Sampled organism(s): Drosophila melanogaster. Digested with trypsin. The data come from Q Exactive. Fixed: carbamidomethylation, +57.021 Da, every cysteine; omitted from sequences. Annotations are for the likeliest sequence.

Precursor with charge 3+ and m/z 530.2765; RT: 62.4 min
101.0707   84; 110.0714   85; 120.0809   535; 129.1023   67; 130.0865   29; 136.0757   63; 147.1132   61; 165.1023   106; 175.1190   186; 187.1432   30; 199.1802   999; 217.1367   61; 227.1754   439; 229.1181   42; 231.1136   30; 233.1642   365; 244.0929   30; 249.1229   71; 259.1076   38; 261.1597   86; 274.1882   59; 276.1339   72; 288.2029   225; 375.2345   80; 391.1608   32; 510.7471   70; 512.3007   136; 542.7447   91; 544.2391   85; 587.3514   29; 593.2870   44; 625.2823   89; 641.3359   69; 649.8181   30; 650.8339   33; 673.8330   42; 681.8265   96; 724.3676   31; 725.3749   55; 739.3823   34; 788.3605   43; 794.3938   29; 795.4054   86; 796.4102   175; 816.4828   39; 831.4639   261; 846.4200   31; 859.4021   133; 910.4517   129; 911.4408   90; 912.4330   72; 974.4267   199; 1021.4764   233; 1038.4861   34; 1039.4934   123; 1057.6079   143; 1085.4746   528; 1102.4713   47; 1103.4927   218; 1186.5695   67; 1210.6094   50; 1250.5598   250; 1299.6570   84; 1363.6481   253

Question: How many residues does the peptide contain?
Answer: The peptide is 13 residues long.

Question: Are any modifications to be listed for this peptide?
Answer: Yes. Modification list: oxidation on M8.

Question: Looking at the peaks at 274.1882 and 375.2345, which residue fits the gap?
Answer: The gap equals 101.0463 and corresponds to threonine (T), which has a residue mass of 101.0477.

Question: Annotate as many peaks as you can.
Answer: 199.1802 is a2, 120.0809 is immonium F, 1085.4746 is y9-NH3, 227.1754 is b2, 233.1642 is int LF-CO, 974.4267 is y8, 175.1190 is y1, 512.3007 is y4, 859.4021 is y7, 681.8265 is y11^2, 542.7447 is y9-H2O^2, 625.2823 is y10^2, 261.1597 is int LF, 795.4054 is y7-CH4SO, 110.0714 is immonium H, 101.0707 is immonium Q, 375.2345 is y3, 276.1339 is int FQ, 641.3359 is y5, 274.1882 is y2, 593.2870 is y10-CH4SO^2, 788.3605 is y6, 391.1608 is int FQD, 244.0929 is int QD, 649.8181 is b11-NH3^2

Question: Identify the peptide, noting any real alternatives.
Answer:
1. LILFQDAM[Oxidation]EHTVR 99%

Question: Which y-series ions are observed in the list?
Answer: y1, y2, y3, y4, y5, y6, y7, y8, y10 and y11.

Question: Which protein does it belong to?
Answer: Dynein heavy chain at 16F (Dhc16F, Q9VWZ3), residues 2354 to 2366.

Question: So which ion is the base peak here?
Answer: You are looking at a2 at m/z 199.1802, which corresponds to the first 2 residues (LI), charge 1+, minus CO.